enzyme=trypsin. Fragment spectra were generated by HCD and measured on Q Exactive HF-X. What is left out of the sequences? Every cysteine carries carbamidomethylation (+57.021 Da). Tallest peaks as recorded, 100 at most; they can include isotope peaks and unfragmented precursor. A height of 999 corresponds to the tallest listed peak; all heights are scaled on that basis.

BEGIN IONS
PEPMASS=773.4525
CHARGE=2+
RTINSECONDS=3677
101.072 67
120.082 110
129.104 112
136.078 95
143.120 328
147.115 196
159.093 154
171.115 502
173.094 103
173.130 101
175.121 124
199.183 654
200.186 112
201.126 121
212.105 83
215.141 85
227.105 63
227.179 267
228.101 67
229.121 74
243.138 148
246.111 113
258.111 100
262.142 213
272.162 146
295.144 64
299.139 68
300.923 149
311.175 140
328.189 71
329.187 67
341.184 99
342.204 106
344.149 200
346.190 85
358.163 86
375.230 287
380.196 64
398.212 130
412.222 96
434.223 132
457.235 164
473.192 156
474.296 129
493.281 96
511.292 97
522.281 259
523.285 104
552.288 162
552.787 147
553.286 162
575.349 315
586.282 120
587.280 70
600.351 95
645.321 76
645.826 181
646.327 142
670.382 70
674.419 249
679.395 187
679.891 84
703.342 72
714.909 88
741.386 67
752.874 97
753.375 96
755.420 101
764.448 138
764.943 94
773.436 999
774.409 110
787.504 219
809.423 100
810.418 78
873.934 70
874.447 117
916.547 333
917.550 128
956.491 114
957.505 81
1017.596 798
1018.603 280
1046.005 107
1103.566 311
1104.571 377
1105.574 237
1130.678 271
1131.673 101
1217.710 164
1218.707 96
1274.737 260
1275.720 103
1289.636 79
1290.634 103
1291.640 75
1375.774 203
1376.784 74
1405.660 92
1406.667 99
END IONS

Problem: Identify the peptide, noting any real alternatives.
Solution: VATGSLTELVTVLDK
Estimated confidence: 0.99

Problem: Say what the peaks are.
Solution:
ion	m/z
y1	147.115
y2	262.142
y3	375.230
y4	474.296
y5	575.349
y6	674.419
y7	787.504
y8	916.547
y9	1017.596
y10	1130.678
y11	1217.710
y12	1274.737
y13	1375.774
b2	171.115
b3	272.162
b4	329.187
y1-18	129.104
y11-18^2	600.351
y13-18^2	679.395
y14-18^2	714.909
b4-18	311.175
b5-18	398.212
b6-18	511.292
b8-18	741.386
a2	143.120
p-18^2	764.448
internal-AT	173.094
internal-SL-28	173.130
internal-SL	201.126
internal-LT	215.141
internal-TGS-18	228.101
internal-LD	229.121
internal-EL	243.138
internal-TGS	246.111
internal-VLD	328.189
internal-ELV	342.204
y13-18^2 M+1	679.891
p-18^2 M+1	764.943
y8 M+1	917.550
y9 M+1	1018.603
y10 M+1	1131.673
y11 M+1	1218.707
y13 M+1	1376.784

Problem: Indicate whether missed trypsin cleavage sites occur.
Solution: None.

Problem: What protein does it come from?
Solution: Glyceraldehyde-3-phosphate dehydrogenase (gap, A0A2R7ZY66, Carnobacterium divergens), residues 237 to 251.